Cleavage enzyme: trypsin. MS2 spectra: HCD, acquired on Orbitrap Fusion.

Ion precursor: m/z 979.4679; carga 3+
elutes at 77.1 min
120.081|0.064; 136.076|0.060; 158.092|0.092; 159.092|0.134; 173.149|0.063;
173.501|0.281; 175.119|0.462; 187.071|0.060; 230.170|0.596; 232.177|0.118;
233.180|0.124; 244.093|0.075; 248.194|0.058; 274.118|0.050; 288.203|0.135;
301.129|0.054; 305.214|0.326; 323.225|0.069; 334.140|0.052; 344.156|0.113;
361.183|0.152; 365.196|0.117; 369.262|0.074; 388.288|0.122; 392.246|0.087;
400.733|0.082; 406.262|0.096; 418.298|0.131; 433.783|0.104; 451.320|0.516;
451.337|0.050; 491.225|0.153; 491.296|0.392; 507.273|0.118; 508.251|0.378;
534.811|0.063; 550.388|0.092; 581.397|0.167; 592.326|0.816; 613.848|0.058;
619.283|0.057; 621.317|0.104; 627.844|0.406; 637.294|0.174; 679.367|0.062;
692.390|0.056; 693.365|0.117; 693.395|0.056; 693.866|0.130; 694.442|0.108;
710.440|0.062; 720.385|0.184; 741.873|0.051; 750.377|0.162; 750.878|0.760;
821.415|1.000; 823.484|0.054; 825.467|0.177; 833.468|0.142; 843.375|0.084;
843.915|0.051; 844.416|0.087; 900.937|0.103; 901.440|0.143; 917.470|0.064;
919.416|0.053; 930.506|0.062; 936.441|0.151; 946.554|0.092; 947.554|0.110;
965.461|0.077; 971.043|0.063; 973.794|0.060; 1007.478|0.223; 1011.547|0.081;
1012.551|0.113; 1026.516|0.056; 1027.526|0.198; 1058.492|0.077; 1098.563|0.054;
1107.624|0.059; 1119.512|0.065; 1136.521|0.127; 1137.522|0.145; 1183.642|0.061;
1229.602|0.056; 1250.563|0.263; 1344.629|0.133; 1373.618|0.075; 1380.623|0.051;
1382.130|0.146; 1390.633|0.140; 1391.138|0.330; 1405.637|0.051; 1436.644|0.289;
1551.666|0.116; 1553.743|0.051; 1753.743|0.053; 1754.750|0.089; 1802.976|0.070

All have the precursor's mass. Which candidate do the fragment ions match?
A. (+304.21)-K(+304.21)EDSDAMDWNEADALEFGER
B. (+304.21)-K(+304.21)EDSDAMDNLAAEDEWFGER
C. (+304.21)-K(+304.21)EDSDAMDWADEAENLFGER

(A)
Matching b and y ions: 26 for A, 15 for B and 17 for C.

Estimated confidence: 99%
Assigned peaks:
y1	175.119
y3	361.183
y4	508.251
y5	637.294
y6	750.377
y7	821.415
y8	936.441
y9	1007.478
y10	1136.521
y11	1250.563
y12	1436.644
y13	1551.666
y15	1753.743
b1^2	369.262
b2^2	433.783
b3^2	491.296
b4^2	534.811
b5	1183.642
b5^2	592.326
b6^2	627.844
b7^2	693.365
b8^2	750.878
b9^2	843.915
b10^2	900.937
b11^2	965.461
b13^2	1058.492
y1-NH3	158.092
y3-NH3	344.156
y4-NH3	491.225
y5-H2O	619.283
y8-NH3	919.416
b8-H2O^2	741.873
precursor-NH3^3	973.794
internal DA	187.071
internal NE	244.093
internal WN	301.129
internal EFG	334.140
imm. F	120.081
imm. W	159.092
intact tag	305.214
b7^2+i	693.866
b9^2+i	844.416
b10^2+i	901.440
y10+i	1137.522
y15+i	1754.750
Likely also present: (+304.21)-SDNVLLGMEGSVK(+304.21), 2+, precursor 979.05. Ions: y1 451.320, b2 507.273, y2 550.388, b3 621.317, y4 694.442, b4 720.385, y5 823.484, b5 833.468, b6 946.554, y7 1011.547